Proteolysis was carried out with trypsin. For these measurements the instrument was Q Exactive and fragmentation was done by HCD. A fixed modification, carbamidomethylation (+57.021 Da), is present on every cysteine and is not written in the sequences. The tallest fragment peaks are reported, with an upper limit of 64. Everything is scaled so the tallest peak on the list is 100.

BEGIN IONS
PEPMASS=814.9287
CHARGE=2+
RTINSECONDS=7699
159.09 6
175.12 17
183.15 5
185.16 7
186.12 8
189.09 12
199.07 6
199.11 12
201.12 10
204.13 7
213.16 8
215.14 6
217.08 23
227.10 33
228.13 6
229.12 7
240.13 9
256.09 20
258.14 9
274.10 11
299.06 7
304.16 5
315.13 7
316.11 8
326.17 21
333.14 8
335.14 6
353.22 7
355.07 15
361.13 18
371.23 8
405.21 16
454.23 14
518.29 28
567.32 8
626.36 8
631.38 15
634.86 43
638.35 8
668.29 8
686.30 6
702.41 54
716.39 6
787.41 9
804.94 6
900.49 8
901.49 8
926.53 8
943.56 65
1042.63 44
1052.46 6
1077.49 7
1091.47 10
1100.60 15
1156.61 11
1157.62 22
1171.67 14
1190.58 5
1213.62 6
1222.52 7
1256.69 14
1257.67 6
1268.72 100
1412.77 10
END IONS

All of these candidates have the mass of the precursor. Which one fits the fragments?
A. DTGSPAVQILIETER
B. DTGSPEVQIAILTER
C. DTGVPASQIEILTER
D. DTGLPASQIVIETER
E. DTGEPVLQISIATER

Answer B: DTGSPEVQIAILTER. Matched b and y ions stand at 10 for A, 16 for B, 9 for C, 6 for D and 6 for E.

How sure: 99%
What each peak is:
y1	175.12
y2	304.16
y3	405.21
y4	518.29
y5	631.38
y6	702.41
y8	943.56
y9	1042.63
y10	1171.67
y11	1268.72
y11 2+	634.86
y13	1412.77
b2	217.08
b3	274.10
b4	361.13
b7	686.30
y8-NH3	926.53
b2-H2O	199.07
b3-H2O	256.09
b7-H2O	668.29
a2	189.09
a4	333.14
int. PE-CO	199.11
int. EV-CO	201.12
int. LT	215.14
int. PE	227.10
int. VQ	228.13
int. EV	229.12
int. PEV	326.17
int. PEVQI	567.32
int. PEVQIA	638.35